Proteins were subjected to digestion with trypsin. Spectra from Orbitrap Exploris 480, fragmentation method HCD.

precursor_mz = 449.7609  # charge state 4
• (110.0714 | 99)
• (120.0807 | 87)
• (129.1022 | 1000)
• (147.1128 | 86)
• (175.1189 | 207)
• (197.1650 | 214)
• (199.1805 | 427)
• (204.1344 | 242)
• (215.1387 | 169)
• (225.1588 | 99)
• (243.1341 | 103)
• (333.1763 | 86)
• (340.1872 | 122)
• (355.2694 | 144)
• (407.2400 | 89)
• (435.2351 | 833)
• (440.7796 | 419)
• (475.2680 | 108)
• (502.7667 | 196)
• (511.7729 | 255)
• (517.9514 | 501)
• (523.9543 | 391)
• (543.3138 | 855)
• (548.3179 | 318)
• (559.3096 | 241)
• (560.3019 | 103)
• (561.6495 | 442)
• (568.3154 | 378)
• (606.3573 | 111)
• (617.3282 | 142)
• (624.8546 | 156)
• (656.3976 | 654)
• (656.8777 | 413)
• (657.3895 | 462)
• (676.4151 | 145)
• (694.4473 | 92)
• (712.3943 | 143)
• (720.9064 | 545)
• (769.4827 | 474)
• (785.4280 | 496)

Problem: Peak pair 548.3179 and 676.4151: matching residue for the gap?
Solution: Delta = 128.0972; match: lysine (K) (residue mass 128.0950).

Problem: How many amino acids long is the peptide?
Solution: A total of 14 residues.

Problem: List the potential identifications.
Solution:
* IIEQTLREHKIPYR	confident, 99%

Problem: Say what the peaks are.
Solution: 175.12 -> y1; 435.24 -> y3; 548.32 -> y4; 676.42 -> y5; 407.24 -> y6 2+; 606.36 -> y9 2+; 656.88 -> y10 2+; 720.91 -> y11 2+; 785.43 -> y12 2+; 523.95 -> y12 3+; 561.65 -> y13 3+; 624.85 -> b10 2+; 712.39 -> y11-NH3 2+; 199.18 -> a2; 110.07 -> immonium H
Apparently also in the isolation window: KLLPLEGK (2+), giving 147.11 -> y1; 204.13 -> y2; 333.18 -> y3; 355.27 -> b3; 543.31 -> y5; 656.40 -> y6; 694.45 -> b6; 769.48 -> y7